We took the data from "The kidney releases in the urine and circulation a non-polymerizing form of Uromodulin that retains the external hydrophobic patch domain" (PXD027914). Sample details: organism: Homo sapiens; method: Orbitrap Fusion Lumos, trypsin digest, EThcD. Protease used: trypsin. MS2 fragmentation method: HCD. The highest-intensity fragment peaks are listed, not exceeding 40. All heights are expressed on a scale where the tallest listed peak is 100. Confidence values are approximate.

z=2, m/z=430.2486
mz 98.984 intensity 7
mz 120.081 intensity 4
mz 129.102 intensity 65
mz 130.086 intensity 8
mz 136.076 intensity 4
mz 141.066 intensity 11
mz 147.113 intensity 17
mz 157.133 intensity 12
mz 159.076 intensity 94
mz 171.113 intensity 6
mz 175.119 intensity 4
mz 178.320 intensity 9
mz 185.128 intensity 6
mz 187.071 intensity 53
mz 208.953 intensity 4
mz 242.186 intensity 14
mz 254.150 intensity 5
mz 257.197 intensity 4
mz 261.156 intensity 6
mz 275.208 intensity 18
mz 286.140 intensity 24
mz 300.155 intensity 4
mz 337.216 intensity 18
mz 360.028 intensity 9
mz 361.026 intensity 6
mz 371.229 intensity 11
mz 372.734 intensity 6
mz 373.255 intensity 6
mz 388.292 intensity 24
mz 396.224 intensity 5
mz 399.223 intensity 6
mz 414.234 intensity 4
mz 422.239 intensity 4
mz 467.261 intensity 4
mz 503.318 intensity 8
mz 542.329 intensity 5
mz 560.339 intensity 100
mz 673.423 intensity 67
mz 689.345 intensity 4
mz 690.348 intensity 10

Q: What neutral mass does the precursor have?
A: M = (m/z − 1.00728) × 2 = 858.483 Da.

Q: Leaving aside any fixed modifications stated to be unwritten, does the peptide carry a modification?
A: Nope.

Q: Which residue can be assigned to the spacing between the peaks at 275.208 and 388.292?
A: Gap of 113.084 observed, consistent with residue mass 113.084 for leucine or isoleucine (L/I).

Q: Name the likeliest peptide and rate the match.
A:
1) DALGDLKK - 99%

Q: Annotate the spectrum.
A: 560.339 (y5+), 159.076 (a2+), 673.423 (y6+), 129.102 (y1-H2O+), 187.071 (b2+), 286.140 (internal LGD), 388.292 (y3+), 337.216 (y6++), 275.208 (y2+), 147.113 (y1+), 242.186 (internal LK), 157.133 (internal AL-CO), 503.318 (y4+), 130.086 (y1-NH3+), 185.128 (internal AL), 372.734 (y7++), 171.113 (internal LG), 399.223 (internal LGDL), 542.329 (y5-H2O+), 300.155 (b3+), 257.197 (y2-H2O+), 414.234 (internal GDLK)

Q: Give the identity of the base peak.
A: That's y5+ at m/z 560.339, in other words the last 5 residues (GDLKK), charge 1+.

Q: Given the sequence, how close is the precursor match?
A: Calculated m/z: 430.2478; error: +1.8 ppm.

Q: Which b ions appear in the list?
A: b2 and b3.